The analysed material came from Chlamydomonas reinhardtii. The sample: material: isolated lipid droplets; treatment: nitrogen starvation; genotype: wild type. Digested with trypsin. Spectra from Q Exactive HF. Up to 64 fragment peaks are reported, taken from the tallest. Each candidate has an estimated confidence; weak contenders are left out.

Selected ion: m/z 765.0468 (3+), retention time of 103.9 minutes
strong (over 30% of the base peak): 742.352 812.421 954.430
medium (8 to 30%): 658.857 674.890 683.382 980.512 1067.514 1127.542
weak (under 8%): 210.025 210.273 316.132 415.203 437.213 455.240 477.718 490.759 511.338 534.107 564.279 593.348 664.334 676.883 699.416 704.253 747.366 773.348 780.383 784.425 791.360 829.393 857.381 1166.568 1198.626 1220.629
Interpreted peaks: [(954.430, "y7"), (812.421, "b7"), (742.352, "y5"), (980.512, "b9"), (1067.514, "y8"), (683.382, "b6"), (1127.542, "b10"), (1166.568, "y9"), (784.425, "a7"), (316.132, "internal-PAM[Oxidation]"), (857.381, "y6"), (490.759, "b9²⁺"), (455.240, "b8²⁺"), (477.718, "y7²⁺"), (511.338, "b4"), (564.279, "b10²⁺")]
Interpretation: RQILGDEPAM[Oxidation]VLPDERQFY
ID confidence: confident, 99%
Mods: oxidation on M10
Molecular formula: C101H157N27O32S
Theoretical neutral mass: 2292.1209 Da
Precursor error: -1.0 ppm
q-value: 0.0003
From protein: Mitochondrial NADH:ubiquinone oxidoreductase 13 kDa subunit (CHLRE_03g204650v5, Q6QIV9)
Location: 124-142
Organism: Chlamydomonas reinhardtii
Stretches of unproven order: R1-L4, G5-D6, E15-Y19